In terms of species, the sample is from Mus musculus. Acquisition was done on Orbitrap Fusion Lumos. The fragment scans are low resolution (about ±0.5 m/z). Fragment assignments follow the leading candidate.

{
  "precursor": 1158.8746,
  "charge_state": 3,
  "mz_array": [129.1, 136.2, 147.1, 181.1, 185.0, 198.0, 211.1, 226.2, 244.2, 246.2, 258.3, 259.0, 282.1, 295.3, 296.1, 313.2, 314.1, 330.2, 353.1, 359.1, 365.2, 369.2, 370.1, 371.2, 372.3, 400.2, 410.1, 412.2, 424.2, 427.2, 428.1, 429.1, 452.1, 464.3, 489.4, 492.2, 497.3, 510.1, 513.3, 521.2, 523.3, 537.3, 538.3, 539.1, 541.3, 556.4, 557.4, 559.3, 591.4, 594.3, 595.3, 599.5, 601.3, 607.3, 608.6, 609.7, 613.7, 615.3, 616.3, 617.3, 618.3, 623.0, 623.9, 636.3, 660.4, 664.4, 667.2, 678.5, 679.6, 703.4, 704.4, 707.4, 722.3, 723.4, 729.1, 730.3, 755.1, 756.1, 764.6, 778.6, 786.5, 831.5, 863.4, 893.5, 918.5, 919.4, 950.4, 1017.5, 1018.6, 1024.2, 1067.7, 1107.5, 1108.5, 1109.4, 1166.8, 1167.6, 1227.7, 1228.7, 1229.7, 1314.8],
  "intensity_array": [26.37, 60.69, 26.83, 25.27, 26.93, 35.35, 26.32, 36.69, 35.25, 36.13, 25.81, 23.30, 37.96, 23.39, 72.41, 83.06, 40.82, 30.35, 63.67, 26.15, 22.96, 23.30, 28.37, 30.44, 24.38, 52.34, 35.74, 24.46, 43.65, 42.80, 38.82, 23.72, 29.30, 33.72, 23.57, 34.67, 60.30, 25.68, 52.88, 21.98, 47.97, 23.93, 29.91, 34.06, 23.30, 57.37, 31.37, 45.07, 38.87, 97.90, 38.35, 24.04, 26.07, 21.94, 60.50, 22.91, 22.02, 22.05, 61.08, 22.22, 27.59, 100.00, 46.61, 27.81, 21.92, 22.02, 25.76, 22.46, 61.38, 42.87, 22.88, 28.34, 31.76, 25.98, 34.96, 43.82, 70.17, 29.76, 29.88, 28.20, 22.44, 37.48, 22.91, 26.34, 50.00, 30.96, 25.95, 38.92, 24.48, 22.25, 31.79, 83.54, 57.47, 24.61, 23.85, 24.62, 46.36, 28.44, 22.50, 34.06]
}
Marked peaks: 147.1 (y1 +K), 559.3 (y5), 616.3 (y6 +G), 730.3 (y7 +N), 831.5 (y8 +T), 918.5 (y9 +S), 1017.5 (y10 +V), 1227.7 (y12 +PL), 1314.8 (y13 +S), 755.1 (y15(2+) +PP), 296.1 (b2 +S(ph)Q), 129.1 (y1-H2O), 541.3 (y5-H2O), 313.2 (b3-H3PO4), 370.1 (b4-H3PO4), 636.3 (b6-H2O), 703.4 (b7-H3PO4), 617.3 (y6 iso1), 704.4 (b7-H3PO4 iso1), 919.4 (y9 iso1), 1018.6 (y10 iso1), 1228.7 (y12 iso1)
Call: S(ph)QDGGEFTSTGLALASHQVPPSPLVSTNGPGEEK 0.75 / SQDGGEFTS(ph)TGLALASHQVPPSPLVSTNGPGEEK 0.10 / SQDGGEFTST(ph)GLALASHQVPPSPLVSTNGPGEEK 0.05
Taxon: Mus musculus